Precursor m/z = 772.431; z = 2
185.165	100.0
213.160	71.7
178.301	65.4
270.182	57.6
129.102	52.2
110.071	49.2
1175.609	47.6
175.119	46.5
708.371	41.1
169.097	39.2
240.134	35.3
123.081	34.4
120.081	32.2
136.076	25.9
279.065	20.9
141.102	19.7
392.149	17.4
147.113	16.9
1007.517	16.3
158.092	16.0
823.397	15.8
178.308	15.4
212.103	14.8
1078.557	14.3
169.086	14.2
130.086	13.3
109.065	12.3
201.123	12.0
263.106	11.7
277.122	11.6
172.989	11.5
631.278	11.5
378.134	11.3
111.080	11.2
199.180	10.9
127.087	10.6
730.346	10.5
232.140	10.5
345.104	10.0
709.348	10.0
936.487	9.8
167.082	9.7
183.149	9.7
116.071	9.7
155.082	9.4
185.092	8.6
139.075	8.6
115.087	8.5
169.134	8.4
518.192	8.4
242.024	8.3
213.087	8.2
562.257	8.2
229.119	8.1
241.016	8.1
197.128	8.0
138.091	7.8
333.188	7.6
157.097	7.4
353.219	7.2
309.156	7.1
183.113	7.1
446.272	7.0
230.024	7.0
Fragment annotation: 175.119 is y1 +R | 232.140 is y2 +G | 333.188 is y3 +T | 446.272 is y4 +L | 708.371 is y6 +M(diox)V | 823.397 is y7 +D | 936.487 is y8 +L | 1007.517 is y9 +A | 1078.557 is y10 +A | 1175.609 is y11 +P | 213.160 is b2 +LV | 270.182 is b3 +G | 158.092 is y1-NH3 | 185.165 is a2 | 240.134 is PAA internal | 353.219 is VGVP internal | 378.134 is DM(diox)V internal | 392.149 is LDM(diox) internal | 631.278 is PAALDM(diox) internal
Shortlist:
1. LVGVPAALDM(diox)VLTGR (highly likely)
Elemental formula: C67H118N18O21S | Monoisotopic mass: 1542.8440 Da | From protein: Trifunctional enzyme subunit alpha, mitochondrial (O3P69_019337, A0AAW0SVH0) | Protein positions: 187-201 | Protein's organism: Scylla paramamosain | Observed mass: 1542.847 Da | Residues the ladder does not order: L1-V2, M10-V11

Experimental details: In terms of species, the sample is from Scylla paramamosain. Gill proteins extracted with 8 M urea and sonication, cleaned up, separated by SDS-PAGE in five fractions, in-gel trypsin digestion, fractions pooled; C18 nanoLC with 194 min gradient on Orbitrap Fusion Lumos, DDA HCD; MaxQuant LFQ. Protease for the digest: trypsin. Acquired on Orbitrap Fusion Lumos with HCD.